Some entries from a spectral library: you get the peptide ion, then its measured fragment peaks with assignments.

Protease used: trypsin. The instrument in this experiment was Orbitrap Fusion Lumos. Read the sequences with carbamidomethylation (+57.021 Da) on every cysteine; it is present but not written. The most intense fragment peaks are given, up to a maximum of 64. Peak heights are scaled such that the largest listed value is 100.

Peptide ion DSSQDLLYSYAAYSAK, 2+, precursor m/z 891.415
101.071;7 = immonium Q,
129.102;8 = y1-H2O,
136.075;13 = immonium Y,
147.113;15 = y1,
157.060;5,
175.071;16 = a2,
175.119;5,
185.055;10 = b2-H2O,
198.087;8 = int. SQ-H2O,
201.124;7 = y2-NH3,
203.066;16 = b2,
216.097;23 = int. SQ,
218.149;14 = y2,
226.082;6,
227.175;6 = int. LL,
229.117;13 = int. DL,
235.106;8 = int. YA,
244.092;19 = int. QD,
251.102;7 = int. YS,
254.077;8,
272.088;19 = b3-H2O,
289.114;6,
304.128;9 = int. SYA-H2O,
305.181;43 = y3,
306.146;6 = int. YAA,
313.115;9 = int. SQD-H2O,
314.096;14,
322.139;23 = int. SYA,
331.124;47 = int. SQD,
340.150;7,
342.201;11 = int. DLL,
357.175;11 = int. QDL,
375.164;16,
393.174;16 = int. SYAA,
396.156;7 = int. YSY-H2O,
400.145;10 = b4-H2O,
414.166;7 = int. YSY,
418.158;12 = b4,
444.205;5 = int. SQDL,
468.246;52 = y4,
480.138;6,
485.204;5 = int. YSYA,
486.219;6,
498.149;5,
515.169;15 = b5-H2O,
528.245;6,
533.179;21 = b5,
538.229;12,
539.285;40 = y5,
556.237;11,
601.245;10,
610.322;28 = y6,
628.252;10 = b6-H2O,
646.265;14 = b6,
662.393;9,
663.402;34,
669.324;6,
773.378;26 = y7,
860.413;66 = y8,
1005.472;7 = y9-H2O,
1023.475;100 = y9,
1136.561;58 = y10,
1249.649;18 = y11,
1364.662;16 = y12
Probability: 98%

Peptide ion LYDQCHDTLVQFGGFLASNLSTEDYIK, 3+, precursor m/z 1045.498
101.071;14 = immonium Q,
120.081;62 = immonium F,
130.086;8 = y1-NH3,
136.076;24 = immonium Y,
147.113;17 = y1,
202.082;8 = int. SN,
205.097;13 = int. FG,
228.134;19 = int. VQ,
233.165;8,
248.139;9,
249.160;22 = a2,
260.196;12 = y2,
262.119;25 = int. FGG,
277.156;9 = b2,
279.097;8 = int. YD,
333.156;7 = int. QFG,
373.150;10,
381.191;16,
386.203;10 = int. LASN,
409.191;6,
423.260;21 = y3,
433.154;11 = int. STED,
492.223;14,
520.226;12,
538.285;25 = y4,
568.229;7,
573.745;6 = b9++,
574.253;7,
578.212;6,
596.225;9,
667.330;20 = y5,
726.323;8,
757.258;7,
768.376;30 = y6,
789.335;12,
818.353;11,
837.385;8,
855.405;70 = y7,
870.335;7,
932.352;34 = b7,
964.404;8,
968.494;22 = y8,
989.381;7,
1005.417;10,
1015.390;27 = b8-H2O,
1033.401;61,
1033.408;8 = b8,
1082.533;18 = y9,
1097.469;10,
1118.490;39 = a9,
1128.475;32 = b9-H2O,
1132.476;10,
1146.487;80 = b9,
1152.543;7 = y10-NH3,
1169.563;71 = y10,
1217.559;13 = a10,
1240.605;76 = y11,
1245.553;100 = b10,
1260.538;9,
1353.683;27 = y12,
1355.668;7,
1373.604;31,
1373.617;13 = b11,
1375.623;8
Probability: 99%

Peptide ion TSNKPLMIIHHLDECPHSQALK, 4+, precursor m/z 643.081
110.071;25 = immonium H,
129.102;38 = y1-H2O,
130.086;13 = y1-NH3,
147.113;17 = y1,
161.092;10 = a2,
183.149;15 = int. PL-CO,
189.087;9 = b2,
209.092;8,
211.144;12 = int. PL,
223.155;4 = int. IH-CO,
226.118;23,
243.145;13 = int. NK,
251.150;7 = int. IH,
260.196;6 = y2,
275.126;5 = int. HH,
313.150;5,
342.185;11 = int. PLM,
414.199;5 = b4-NH3,
455.269;9 = int. PLMI,
546.324;16 = y5,
683.379;7 = y6,
772.404;10 = b7,
780.435;33 = y7,
842.467;5,
885.485;9 = b8,
940.457;10 = y8,
998.573;9 = b9,
1038.422;5,
1051.498;5 = y9-H2O,
1069.515;10 = y9,
1071.558;5,
1135.624;7 = b10,
1175.479;10,
1184.534;15 = y10,
1272.687;6 = b11,
1297.617;19 = y11,
1312.542;5,
1434.677;62 = y12,
1500.796;6 = b13,
1571.734;51 = y13,
1629.846;5 = b14,
1684.821;20 = y14,
1697.842;5,
1783.837;5,
1789.845;11,
1797.904;15 = y15,
1809.849;6,
1879.887;6,
1880.894;17,
1928.942;37 = y16,
1992.964;7,
1996.988;7,
2042.027;6 = y17,
2043.036;13 = y17 iso1,
2111.015;5 = b18,
2121.055;4 = y18-H2O,
2139.079;100 = y18,
2211.076;4 = a19,
2222.050;10 = b19-NH3,
2239.071;16 = b19,
2267.163;16 = y19,
2310.107;27 = b20,
2469.248;7,
2551.283;19
Probability: 99%

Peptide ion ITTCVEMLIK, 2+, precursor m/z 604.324
110.070;5,
119.080;2,
120.080;6,
129.102;9 = y1-H2O,
130.086;4 = y1-NH3,
136.075;2,
142.121;5,
143.080;2,
147.113;10 = y1,
152.106;2,
161.091;3,
166.060;2,
171.075;3,
185.164;4,
187.144;16 = a2,
189.086;3,
197.126;6 = b2-H2O,
199.179;3,
201.121;7,
203.102;3,
215.137;7 = b2,
221.126;4,
229.119;8,
234.143;4,
244.164;4,
249.122;2,
259.105;2,
260.194;4 = y2,
262.083;6,
284.121;3,
300.117;4,
321.176;8,
343.156;2,
360.151;2,
374.130;8,
376.182;5,
389.148;3 = int. CVE,
392.140;7,
408.187;3,
440.173;3,
466.731;2,
490.193;3 = int. TCVE,
491.209;3,
497.255;2 = y8++,
504.317;5 = y4,
511.735;3,
517.257;2,
520.186;2 = int. CVEM,
555.259;2,
586.285;8,
595.278;3,
633.362;7 = y5,
692.314;2,
732.430;12 = y6,
734.307;5,
789.364;12,
892.467;10 = y7,
893.455;4,
993.513;23 = y8,
1019.454;3,
1058.540;12,
1093.509;18,
1094.557;12 = y9,
1207.574;100
Probability: 99%